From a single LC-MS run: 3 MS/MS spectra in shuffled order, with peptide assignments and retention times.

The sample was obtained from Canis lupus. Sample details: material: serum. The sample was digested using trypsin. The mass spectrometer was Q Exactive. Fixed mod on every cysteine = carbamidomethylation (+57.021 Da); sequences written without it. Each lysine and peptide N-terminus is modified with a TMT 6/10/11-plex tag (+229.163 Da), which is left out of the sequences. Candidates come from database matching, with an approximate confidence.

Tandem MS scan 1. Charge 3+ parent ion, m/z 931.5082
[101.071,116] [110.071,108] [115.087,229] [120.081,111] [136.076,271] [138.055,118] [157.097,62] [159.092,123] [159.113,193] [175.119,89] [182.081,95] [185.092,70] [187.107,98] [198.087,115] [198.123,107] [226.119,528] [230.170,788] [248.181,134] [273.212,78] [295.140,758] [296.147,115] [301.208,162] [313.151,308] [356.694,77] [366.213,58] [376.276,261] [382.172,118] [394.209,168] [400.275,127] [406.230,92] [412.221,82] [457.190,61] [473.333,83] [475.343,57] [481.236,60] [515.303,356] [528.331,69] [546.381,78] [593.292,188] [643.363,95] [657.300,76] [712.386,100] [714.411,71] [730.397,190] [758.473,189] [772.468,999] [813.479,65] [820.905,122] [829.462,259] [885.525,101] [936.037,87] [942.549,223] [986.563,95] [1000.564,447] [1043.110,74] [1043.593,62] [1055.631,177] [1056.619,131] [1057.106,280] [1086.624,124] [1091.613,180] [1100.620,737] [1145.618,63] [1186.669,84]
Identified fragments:
ion	m/z
imm(Q)	101.071
imm(Y)	136.076
internal SP-28	157.097
internal SV-28	159.113
y1	182.081
internal SP	185.092
internal SV	187.107
internal PQ-28	198.123
internal PQ	226.119
cleaved tag	230.170
a1	273.212
internal SPQ-18	295.140
b1	301.208
internal SPQ	313.151
b2	400.275
internal PQSV	412.221
internal PETE	457.190
b3	515.303
y5	593.292
b4	643.363
b5-18	712.386
b5	730.397
b10^2	772.468
b6	829.462
b12^2	885.525
b13^2	936.037
b7	942.549
b14^2	1000.564
b8	1055.631
b15^2	1057.106
b16-18^2	1091.613
b16^2	1100.620
b9	1186.669
Peptide: AVDQSVLLMKPETELSPQSVY 99%
tR = 91.0 min

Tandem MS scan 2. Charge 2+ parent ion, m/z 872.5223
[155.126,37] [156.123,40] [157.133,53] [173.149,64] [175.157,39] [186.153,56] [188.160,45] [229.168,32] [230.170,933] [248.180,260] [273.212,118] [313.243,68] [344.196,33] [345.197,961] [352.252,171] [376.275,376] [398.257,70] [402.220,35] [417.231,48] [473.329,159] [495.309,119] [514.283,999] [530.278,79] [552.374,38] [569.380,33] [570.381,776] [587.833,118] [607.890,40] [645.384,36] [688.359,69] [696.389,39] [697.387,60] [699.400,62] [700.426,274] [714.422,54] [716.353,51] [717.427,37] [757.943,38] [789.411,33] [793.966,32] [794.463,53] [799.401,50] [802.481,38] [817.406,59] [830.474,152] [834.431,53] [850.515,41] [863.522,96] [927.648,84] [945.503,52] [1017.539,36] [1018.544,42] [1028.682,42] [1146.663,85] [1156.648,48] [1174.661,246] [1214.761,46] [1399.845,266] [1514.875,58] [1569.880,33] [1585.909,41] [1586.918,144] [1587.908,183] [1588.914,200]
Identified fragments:
ion	m/z
cleaved tag	230.170
b1	345.197
y1	376.275
b2	402.220
y2	473.329
b3	530.278
y3-18	552.374
y3	570.381
b6^2	587.833
y6^2	607.890
a4	688.359
y8^2	700.426
b4	716.353
a5	789.411
b5-18	799.401
b5	817.406
precursor-18^2	863.522
y4	927.648
y5	1028.682
a6	1146.663
b6-18	1156.648
b6	1174.661
y6	1214.761
y8	1399.845
Peptide: N[+0.9840]GQWTKPPK 99%
tR = 55.4 min

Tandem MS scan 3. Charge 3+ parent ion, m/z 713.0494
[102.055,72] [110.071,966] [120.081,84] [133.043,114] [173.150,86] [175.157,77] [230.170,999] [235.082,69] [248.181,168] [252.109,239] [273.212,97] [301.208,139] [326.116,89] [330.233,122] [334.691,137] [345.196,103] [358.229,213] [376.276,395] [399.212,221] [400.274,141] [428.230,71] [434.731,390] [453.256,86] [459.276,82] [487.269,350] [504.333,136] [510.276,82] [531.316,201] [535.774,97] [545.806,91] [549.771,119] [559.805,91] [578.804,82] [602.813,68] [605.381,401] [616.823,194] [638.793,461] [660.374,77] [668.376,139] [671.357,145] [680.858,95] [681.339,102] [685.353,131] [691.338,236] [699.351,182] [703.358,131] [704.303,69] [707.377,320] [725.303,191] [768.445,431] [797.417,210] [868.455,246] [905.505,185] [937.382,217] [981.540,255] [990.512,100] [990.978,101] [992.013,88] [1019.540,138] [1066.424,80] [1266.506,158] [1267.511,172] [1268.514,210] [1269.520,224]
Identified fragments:
ion	m/z
imm(E)	102.055
imm(H)	110.071
cleaved tag	230.170
internal HN	252.109
a1	273.212
b1	301.208
b4^2	334.691
y1	376.276
b5^2	399.212
b2	400.274
b6^2	434.731
y5^2	453.256
y2	504.333
y6^2	510.276
b3	531.316
b8^2	559.805
y7^2	578.804
y3	605.381
b9^2	616.823
b4	668.376
b10^2	685.353
precursor-17^3	707.377
y4	768.445
b5	797.417
b6	868.455
y5	905.505
b7	981.540
y6	1019.540
Peptide: AVMHEALHNHYTQK 99%
tR = 48.6 min